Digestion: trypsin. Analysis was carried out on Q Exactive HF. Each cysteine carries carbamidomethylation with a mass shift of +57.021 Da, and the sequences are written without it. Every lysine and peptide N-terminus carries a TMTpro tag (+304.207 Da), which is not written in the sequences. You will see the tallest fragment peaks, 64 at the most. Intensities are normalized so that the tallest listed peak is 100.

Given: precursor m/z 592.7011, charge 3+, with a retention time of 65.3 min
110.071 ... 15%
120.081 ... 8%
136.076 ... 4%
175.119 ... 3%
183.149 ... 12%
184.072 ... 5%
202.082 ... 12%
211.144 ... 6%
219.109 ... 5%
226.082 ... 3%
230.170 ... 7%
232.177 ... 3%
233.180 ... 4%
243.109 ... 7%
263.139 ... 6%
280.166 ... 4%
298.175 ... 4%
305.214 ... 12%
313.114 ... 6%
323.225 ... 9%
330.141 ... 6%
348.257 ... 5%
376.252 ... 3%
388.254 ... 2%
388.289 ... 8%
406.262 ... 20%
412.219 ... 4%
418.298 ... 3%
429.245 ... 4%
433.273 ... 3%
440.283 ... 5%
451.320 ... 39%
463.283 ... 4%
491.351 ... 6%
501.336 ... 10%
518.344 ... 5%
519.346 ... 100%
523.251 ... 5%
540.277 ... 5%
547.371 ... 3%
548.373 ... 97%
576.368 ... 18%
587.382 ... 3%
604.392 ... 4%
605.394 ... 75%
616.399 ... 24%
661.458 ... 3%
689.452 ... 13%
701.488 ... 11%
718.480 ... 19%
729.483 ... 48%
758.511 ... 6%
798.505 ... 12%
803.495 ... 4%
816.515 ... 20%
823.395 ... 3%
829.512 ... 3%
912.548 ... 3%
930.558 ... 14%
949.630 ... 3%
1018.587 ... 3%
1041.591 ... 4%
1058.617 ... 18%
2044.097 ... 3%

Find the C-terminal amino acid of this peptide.
The residue is lysine (K).

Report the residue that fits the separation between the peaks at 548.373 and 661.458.
The match is leucine or isoleucine (L/I): gap 113.085, residue mass 113.084.

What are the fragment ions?
451.320  y1 +K
548.373  y2 +P
661.458  y3 +L
758.511  y4 +P
376.252  b1 +A
463.283  b2 +S
576.368  b3 +L
689.452  b4 +I
803.495  b5 +N
1018.587  b7 +SQ
348.257  a1
330.141  int. NSQ
305.214  whole tag

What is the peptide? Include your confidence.
ASLINSQPLPK - confident, 99%